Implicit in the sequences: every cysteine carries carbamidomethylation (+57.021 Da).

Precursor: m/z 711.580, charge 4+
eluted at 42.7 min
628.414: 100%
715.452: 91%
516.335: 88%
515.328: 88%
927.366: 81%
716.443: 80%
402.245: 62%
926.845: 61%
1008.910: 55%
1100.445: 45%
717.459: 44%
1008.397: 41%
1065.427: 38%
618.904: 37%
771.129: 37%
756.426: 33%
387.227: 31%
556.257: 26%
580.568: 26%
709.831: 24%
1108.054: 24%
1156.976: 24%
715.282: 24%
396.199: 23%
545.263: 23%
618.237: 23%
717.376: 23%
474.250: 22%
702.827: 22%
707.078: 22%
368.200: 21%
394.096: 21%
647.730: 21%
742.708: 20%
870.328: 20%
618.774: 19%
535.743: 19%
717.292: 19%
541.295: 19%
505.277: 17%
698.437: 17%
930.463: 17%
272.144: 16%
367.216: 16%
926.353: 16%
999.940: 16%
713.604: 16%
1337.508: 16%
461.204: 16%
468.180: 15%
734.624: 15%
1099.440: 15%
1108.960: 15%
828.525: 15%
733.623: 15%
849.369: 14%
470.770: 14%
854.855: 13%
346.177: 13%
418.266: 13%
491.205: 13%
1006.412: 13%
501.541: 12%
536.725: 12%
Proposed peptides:
1. CCAKPESERMPCTEDYLSLILNR picked at isotope +1, probability 30%
2. something unlisted, probability 70%
Precursor neutral mass: 2842.291 Da (M+1 peak)
Peak annotations: 402.245 is y3; 515.328 is y4; 628.414 is y5; 715.452 is y6; 828.525 is y7; 926.353 is b15 2+; 1100.445 is b9-H2O; 1099.440 is b18-NH3 2+; 707.078 is prec-NH3 4+; 516.335 is y4 isotope

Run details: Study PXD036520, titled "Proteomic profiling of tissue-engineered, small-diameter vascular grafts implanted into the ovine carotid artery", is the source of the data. Sample source (organism): Ovis aries. Protein digestion was performed with trypsin. Acquisition instrument: timsTOF Pro.